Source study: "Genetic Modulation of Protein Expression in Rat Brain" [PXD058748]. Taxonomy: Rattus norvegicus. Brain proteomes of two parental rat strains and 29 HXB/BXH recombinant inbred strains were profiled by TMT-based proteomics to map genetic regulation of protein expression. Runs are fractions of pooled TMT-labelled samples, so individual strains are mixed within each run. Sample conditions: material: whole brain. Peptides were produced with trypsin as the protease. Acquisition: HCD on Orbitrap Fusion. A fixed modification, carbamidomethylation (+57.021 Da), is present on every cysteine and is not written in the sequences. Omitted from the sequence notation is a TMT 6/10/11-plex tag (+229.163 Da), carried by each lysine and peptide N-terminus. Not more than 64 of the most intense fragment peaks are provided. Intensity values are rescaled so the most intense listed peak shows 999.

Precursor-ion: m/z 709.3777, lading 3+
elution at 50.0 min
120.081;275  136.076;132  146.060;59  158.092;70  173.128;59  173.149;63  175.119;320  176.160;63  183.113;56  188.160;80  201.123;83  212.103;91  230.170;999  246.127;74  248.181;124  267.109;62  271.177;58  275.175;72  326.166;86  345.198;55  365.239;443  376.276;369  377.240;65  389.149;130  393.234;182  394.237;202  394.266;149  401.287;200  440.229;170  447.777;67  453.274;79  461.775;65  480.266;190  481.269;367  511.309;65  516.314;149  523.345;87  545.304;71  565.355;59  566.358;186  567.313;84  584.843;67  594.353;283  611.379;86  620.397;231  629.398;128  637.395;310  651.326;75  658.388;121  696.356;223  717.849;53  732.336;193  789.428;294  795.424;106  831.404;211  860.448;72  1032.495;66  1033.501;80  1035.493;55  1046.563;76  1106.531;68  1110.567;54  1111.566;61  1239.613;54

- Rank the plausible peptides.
  DSDGQVFGALASEPFK
Certainty: firm
Alternative assignments: n/a

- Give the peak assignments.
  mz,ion
120.081,immonium F
230.170,cleaved tag
345.198,b1
376.276,y1
523.345,y2
620.397,y3
732.336,b5
831.404,b6
1035.493,b8
1106.531,b9

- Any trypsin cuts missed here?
  No missed cleavages.

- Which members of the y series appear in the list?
  y1, y2 and y3.